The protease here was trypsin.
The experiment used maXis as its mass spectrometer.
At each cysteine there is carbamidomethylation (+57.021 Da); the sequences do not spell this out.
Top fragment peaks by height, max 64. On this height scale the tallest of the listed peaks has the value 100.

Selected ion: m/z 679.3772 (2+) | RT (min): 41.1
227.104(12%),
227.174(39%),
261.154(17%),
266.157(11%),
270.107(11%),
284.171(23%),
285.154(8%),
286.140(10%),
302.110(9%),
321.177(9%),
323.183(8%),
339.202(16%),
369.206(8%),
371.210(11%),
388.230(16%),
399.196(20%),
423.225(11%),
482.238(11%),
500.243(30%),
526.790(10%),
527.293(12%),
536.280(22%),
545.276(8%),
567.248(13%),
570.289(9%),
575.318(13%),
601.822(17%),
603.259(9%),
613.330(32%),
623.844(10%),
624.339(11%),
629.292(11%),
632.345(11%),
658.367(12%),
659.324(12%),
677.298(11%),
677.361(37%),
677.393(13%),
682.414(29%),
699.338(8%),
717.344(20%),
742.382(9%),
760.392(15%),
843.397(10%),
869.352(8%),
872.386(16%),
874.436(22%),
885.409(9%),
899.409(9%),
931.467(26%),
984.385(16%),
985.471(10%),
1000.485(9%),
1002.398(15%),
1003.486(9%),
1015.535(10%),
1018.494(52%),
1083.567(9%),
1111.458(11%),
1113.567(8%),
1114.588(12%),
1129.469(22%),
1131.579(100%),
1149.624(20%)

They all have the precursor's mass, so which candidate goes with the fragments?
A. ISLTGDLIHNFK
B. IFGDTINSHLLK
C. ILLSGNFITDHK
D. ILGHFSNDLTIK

C = ILLSGNFITDHK.

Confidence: high, 99%
Identified fragments:
* 284.171 = y2
* 399.196 = y3
* 500.243 = y4
* 613.330 = y5
* 760.392 = y6
* 874.436 = y7
* 931.467 = y8
* 1018.494 = y9
* 1131.579 = y10
* 227.174 = b2
* 482.238 = y4-H2O
* 742.382 = y6-H2O
* 1000.485 = y9-H2O
* 1113.567 = y10-H2O